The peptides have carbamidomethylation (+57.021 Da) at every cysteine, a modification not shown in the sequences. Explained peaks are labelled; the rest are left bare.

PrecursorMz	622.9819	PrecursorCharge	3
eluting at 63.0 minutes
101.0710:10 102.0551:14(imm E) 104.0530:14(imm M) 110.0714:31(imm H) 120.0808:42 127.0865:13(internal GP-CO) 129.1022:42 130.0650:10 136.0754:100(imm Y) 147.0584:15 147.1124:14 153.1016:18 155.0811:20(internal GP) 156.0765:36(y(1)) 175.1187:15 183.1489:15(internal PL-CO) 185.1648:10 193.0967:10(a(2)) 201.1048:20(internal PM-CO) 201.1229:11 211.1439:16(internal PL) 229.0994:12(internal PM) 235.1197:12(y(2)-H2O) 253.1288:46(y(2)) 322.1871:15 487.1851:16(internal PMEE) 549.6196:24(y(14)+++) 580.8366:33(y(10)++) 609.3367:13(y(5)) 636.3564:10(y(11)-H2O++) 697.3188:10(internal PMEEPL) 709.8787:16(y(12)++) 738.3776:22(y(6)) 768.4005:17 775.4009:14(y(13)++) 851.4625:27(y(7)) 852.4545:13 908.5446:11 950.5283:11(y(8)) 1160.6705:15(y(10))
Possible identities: {"YGPMEEPLVIEKDLPH": "99%"}
Modifications: none; Chemical formula: C85H131N19O26S; Precursor error: +0.3 ppm; Matched intensity: 70%; From protein: Phospholipid hydroperoxide glutathione peroxidase GPX4 (GPX4, P36969); Residues: 180-195; Observed mass: 1865.924 Da; Order taken from the database: Y1-G2, P7-L8, K12-L14

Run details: Sample origin: Homo sapiens. The method of fragmentation was HCD.